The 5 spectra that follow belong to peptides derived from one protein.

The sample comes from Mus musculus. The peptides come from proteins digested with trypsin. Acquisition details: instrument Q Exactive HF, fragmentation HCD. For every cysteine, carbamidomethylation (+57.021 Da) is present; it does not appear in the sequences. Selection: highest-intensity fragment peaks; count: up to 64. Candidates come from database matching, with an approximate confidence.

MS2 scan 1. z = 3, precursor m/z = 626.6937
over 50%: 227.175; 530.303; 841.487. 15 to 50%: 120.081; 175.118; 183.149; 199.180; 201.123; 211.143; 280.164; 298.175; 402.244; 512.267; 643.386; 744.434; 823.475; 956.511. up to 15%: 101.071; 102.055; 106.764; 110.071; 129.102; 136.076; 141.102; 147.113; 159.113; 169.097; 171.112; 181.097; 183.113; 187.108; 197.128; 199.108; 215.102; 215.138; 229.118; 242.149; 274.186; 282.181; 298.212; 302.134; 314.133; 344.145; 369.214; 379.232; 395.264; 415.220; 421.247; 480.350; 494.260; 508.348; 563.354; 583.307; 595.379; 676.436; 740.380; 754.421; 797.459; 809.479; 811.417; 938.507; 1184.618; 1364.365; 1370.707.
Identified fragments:
101.07 → Q immonium
141.10 → internal AP-CO
159.11 → internal SV-CO
169.10 → internal AP
171.11 → internal PT-CO
175.12 → y1
181.10 → internal PT-H2O
183.11 → internal LS-H2O
183.15 → internal PL-CO
187.11 → internal SV
197.13 → internal TI-H2O
199.11 → internal PT
199.18 → a2
201.12 → internal LS
211.14 → internal PL
215.10 → internal VD
215.14 → internal TI
227.18 → b2
229.12 → internal DI
242.15 → internal IQ
274.19 → y2
280.16 → internal PLS-H2O
282.18 → internal LAP
298.18 → internal PLS
298.21 → b3
302.13 → internal SVD
314.13 → internal DPT
344.15 → internal DID
369.21 → internal APLS
395.26 → b4
402.24 → y3
415.22 → internal LSVD
421.25 → y7^2
480.35 → a5
508.35 → b5
512.27 → internal PLSVD
530.30 → y4
595.38 → b6
643.39 → y5
676.44 → b7-H2O
744.43 → y6
809.48 → b8
823.48 → y7-H2O
841.49 → y7
938.51 → y8-H2O
956.51 → y8
1184.62 → y10
What it could be: {"LLAPLSVDIDPTIQQVR": "near certain, 99%"}

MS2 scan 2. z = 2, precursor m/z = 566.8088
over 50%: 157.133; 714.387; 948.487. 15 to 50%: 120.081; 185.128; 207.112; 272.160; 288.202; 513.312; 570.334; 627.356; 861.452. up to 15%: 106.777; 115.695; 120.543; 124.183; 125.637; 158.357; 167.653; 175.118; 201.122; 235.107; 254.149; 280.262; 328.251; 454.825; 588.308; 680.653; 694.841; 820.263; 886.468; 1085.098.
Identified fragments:
120.08 → F immonium
157.13 → a2
175.12 → y1
185.13 → b2
201.12 → internal LS
207.11 → internal SF-CO
235.11 → internal SF
254.15 → b3-H2O
272.16 → b3
288.20 → y2
513.31 → y5
570.33 → y6
627.36 → y7
714.39 → y8
861.45 → y9
948.49 → y10
What it could be: {"ALSFSGGPGALR": "near certain, 99%"}

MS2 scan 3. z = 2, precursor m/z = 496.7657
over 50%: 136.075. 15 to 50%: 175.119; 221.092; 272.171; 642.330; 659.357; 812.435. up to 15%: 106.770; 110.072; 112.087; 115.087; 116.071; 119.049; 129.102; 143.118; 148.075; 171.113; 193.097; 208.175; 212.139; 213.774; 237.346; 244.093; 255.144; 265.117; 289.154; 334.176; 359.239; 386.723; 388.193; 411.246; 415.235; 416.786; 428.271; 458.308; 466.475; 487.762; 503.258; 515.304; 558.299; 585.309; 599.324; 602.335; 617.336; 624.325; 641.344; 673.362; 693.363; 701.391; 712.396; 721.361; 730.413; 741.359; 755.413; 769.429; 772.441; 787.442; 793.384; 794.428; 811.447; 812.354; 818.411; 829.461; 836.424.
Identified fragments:
112.09 → R-NH3 immonium
136.08 → Y immonium
143.12 → internal GL-CO
171.11 → internal GL
175.12 → y1
193.10 → a2
221.09 → b2
255.14 → y2-NH3
272.17 → y2
334.18 → b3
386.72 → y7^2
388.19 → internal GSSR
411.25 → y3-NH3
415.24 → y8^2
428.27 → y3
487.76 → p-H2O^2
515.30 → y4
585.31 → y5-NH3
602.34 → y5
641.34 → y6-H2O
642.33 → y6-NH3
659.36 → y6
693.36 → a7
721.36 → b7
755.41 → y7-NH3
772.44 → y7
811.45 → y8-H2O
812.44 → y8-NH3
818.41 → b8
829.46 → y8
What it could be: {"YGLGSSRPR": "near certain, 99%"}

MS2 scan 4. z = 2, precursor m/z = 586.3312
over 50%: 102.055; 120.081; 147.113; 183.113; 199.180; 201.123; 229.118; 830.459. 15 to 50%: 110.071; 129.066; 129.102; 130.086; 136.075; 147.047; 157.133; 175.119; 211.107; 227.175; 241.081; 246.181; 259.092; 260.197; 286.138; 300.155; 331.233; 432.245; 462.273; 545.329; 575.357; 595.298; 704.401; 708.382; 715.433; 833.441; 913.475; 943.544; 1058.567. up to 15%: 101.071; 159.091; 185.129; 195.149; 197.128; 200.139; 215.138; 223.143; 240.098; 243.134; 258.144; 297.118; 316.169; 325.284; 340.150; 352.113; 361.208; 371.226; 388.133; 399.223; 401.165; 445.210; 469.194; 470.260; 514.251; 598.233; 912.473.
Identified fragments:
129.10 → y1-H2O
130.09 → y1-NH3
147.11 → y1
201.12 → a2
211.11 → b2-H2O
229.12 → b2
246.18 → y2
286.14 → internal LDG
300.16 → internal IAD
361.21 → y3
399.22 → internal LDGI
401.17 → internal DLDG
432.25 → y4
514.25 → b5
545.33 → y5
715.43 → y7
830.46 → y8
943.54 → y9
1058.57 → y10
What it could be: {"LDLDGIIADVK": "near certain, 99%"}

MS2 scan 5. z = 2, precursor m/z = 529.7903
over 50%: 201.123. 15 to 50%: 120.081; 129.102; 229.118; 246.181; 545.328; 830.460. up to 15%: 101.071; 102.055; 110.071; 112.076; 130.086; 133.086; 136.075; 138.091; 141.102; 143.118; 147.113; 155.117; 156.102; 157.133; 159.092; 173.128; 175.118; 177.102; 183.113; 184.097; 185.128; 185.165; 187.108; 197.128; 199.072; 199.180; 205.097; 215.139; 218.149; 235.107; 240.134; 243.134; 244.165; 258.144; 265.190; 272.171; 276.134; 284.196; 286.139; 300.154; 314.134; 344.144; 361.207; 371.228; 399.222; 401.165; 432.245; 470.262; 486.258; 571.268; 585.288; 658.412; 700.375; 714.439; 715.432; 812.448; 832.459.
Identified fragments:
129.10 → y1-H2O
130.09 → y1-NH3
147.11 → y1
157.13 → internal IA-CO
185.13 → internal IA
201.12 → a2
229.12 → b2
246.18 → y2
284.20 → internal GII
286.14 → internal LDG
300.15 → internal IAD
344.14 → b3
361.21 → y3
399.22 → internal LDGI
401.17 → b4
432.25 → y4
545.33 → y5
658.41 → y6
715.43 → y7
812.45 → y8-H2O
830.46 → y8
What it could be: {"DLDGIIADVK": "near certain, 99%"}

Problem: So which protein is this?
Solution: Keratin, type II cytoskeletal 7 (Krt7, Q9DCV7).

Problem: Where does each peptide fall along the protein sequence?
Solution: YGLGSSRPR (34-42), LLAPLSVDIDPTIQQVR (66-82), LDLDGIIADVK (249-259), DLDGIIADVK (250-259), ALSFSGGPGALR (430-441).

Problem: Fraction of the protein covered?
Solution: 49 out of 457 residues (11%).